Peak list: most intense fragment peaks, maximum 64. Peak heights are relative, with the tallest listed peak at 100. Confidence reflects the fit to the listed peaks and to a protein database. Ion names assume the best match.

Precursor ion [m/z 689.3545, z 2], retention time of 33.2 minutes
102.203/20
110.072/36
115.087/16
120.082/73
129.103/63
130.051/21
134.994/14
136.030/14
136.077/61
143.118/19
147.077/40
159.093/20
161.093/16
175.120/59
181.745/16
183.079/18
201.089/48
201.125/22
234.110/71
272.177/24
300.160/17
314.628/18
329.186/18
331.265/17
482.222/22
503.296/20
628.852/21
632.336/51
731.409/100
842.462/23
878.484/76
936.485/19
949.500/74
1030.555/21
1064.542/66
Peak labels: 175.120: y1, 503.296: y4, 632.336: y5, 731.409: y6, 878.484: y7, 1064.542: y9, 201.089: b2, 183.079: b2-H2O, 482.222: b5-H2O, 201.125: int VT, 300.160: int ALD, 329.186: int VTQ, 120.082: imm(F)
Shortlist:
- EALDAFVEVTQR (99%)
Chemical formula: C60H96N16O21
Precursor mass error: +0.6 ppm
Cleavages seen: 7 of 11
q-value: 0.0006
Protein match: Argininosuccinate synthase (argG, A0A1M6J1U4)
Position in protein: 321-332

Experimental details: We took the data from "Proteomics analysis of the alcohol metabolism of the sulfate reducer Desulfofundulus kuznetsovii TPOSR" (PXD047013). In terms of species, the sample is from Desulfofundulus sp. TPOSR. The sample: strain: TPOSR (DSM 110707); genome: GCF_011393055.1; material: cells; treatment: lactate (20 mM) as electron donor; time: mid-exponential phase. Proteins were cut into peptides with trypsin. Recorded with HCD fragmentation (instrument: Orbitrap Exploris 480).